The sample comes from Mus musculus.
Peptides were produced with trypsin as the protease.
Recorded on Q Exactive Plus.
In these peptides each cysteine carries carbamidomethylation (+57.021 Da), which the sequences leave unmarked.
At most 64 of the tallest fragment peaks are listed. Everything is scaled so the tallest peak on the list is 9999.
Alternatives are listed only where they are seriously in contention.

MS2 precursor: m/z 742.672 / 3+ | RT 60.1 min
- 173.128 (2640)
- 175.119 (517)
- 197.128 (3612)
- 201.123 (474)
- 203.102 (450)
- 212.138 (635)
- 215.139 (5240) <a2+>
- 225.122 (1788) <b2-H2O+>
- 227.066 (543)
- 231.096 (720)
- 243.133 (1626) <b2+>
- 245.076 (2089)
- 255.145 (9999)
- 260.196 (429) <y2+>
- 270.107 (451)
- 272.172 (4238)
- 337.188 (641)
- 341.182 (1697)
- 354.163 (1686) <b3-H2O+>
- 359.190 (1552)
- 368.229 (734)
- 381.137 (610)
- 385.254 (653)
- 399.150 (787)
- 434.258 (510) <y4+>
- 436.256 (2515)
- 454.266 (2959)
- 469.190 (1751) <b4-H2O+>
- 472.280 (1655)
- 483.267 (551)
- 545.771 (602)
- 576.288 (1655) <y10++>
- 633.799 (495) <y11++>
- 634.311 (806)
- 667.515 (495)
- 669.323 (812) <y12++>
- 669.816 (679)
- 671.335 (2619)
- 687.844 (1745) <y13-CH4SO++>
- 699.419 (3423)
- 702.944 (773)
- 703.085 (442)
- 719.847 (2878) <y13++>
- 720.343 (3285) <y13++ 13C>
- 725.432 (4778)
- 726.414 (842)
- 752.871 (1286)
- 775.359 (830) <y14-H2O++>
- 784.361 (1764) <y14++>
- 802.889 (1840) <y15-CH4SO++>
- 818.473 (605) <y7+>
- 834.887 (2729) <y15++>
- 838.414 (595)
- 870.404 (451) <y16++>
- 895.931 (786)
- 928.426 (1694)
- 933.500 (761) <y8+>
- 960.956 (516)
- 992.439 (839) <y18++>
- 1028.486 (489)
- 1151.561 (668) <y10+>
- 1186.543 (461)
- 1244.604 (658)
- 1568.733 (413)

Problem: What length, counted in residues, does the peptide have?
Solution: It contains 20 residues.

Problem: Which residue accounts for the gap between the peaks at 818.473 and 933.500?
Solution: The residue mass of asparagine (N) with deamidation is 115.027, which matches the gap of 115.027.

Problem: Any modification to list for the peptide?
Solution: Yes, namely oxidation on M12 and deamidation on N13.

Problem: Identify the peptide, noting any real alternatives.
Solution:
- ELEDATETADAM(+15.99)N(+0.98)REVSSLK, probability 98%

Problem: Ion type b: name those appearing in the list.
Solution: b2.

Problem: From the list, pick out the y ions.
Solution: y2, y4, y7, y8, y10, y11, y12, y13, y14, y15, y16 and y18.

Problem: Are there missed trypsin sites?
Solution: The peptide has 1, after R14.